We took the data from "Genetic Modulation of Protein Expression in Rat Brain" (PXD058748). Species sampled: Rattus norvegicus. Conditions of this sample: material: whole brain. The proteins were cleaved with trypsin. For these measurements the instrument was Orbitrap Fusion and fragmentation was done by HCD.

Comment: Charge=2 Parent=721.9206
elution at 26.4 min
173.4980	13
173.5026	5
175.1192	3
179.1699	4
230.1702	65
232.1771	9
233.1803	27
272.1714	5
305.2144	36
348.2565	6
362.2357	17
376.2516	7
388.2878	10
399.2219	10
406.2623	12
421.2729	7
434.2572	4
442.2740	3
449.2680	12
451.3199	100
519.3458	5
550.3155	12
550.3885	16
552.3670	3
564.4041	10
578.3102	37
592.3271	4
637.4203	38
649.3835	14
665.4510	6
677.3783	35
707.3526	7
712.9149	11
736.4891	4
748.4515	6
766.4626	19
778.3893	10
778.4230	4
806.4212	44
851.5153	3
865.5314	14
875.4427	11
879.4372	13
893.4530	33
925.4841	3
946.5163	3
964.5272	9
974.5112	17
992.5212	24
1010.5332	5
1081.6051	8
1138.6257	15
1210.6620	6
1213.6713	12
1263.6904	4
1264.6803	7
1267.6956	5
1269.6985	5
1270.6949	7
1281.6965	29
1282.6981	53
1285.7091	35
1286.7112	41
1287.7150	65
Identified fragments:
tag ion 305.21
b1 362.24
a2 421.27
b2 449.27
y1 451.32
a3 550.32
y2 550.39
b3 578.31
y3 637.42
a4 649.38
b4 677.38
precursor-H2O^2 712.91
y4-H2O 748.45
y4 766.46
a5 778.42
b5 806.42
y5 865.53
b6-H2O 875.44
b6 893.45
a7 964.53
b7-H2O 974.51
b7 992.52
y7 1081.61
Peptide candidates:
  [TMTpro]-GSEVESVK[TMTpro] - secure, 99%
Monoisotopic mass: 1441.8274 Da | Precursor mass error: -0.5 ppm | Share of listed intensity explained: 49% | Bonds covered: 7 of 7 | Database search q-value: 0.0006 | From protein: cAMP-dependent protein kinase catalytic subunit beta (Prkacb, P68182) | Taxon: Rattus norvegicus | Precursor neutral mass: 1441.827 Da